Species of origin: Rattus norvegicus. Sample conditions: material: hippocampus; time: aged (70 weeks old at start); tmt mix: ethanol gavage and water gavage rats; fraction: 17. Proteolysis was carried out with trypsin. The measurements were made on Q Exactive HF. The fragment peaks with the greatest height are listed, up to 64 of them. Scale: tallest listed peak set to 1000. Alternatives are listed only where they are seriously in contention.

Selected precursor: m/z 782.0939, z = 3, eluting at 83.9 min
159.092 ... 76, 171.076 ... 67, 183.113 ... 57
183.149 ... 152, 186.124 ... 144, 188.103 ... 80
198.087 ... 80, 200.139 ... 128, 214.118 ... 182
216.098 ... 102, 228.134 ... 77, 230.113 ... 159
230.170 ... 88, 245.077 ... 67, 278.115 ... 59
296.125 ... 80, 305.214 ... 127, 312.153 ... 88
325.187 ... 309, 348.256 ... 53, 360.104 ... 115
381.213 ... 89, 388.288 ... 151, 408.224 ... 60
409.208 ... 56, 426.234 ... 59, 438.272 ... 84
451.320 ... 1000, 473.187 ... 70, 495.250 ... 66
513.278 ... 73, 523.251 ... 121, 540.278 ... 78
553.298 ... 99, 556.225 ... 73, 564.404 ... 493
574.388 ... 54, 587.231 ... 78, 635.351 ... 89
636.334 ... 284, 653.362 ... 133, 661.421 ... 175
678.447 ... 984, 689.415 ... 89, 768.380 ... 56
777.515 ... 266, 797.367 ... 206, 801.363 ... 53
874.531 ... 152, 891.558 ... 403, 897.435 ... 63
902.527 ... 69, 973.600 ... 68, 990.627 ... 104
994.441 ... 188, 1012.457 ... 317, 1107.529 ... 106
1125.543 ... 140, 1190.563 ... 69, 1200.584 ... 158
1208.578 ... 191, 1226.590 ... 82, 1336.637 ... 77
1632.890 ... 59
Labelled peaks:
y1 +K[+304.2071]	451.320
y2 +L	564.404
y3 +N	678.447
y4 +V	777.515
y5 +N	891.558
y6 +V	990.627
b2 +QS	216.098
b4 +PI	426.234
b5 +N	540.278
b6 +I	653.362
b8 +DE	897.435
b9 +D	1012.457
b10 +L	1125.543
b11 +T	1226.590
y3-NH3	661.421
y5-NH3	874.531
y6-NH3	973.600
b2-H2O	198.087
b3-NH3	296.125
b4-H2O	408.224
b4-NH3	409.208
b5-NH3	523.251
b6-H2O	635.351
b6-NH3	636.334
b9-H2O	994.441
b10-H2O	1107.529
b11-H2O	1208.578
b12-H2O	1336.637
a2	188.103
int. VN-CO	186.124
int. IN-CO	200.139
int. VN	214.118
int. IN	228.134
int. TQ	230.113
int. DE	245.077
int. PIN	325.187
int. DED	360.104
int. PINI	438.272
int. IDED	473.187
int. PINID	553.298
cleaved tag	305.214
Proposed peptides:
#1 QSPINIDEDLTQVNVNLK[+304.2071] (confidence 0.99)
Calculated mass: 2343.2606 Da
Error: -0.3 ppm
Explained intensity: 79%
Bonds covered: 14 of 17
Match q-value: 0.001
Source protein: Receptor-type tyrosine-protein phosphatase zeta (Ptprz1, Q62656)
Residues: 61-78
Taxon: Rattus norvegicus
Observed mass: 2343.260 Da
Order not shown by the fragments: Q1-S2, P3-I4, D7-E8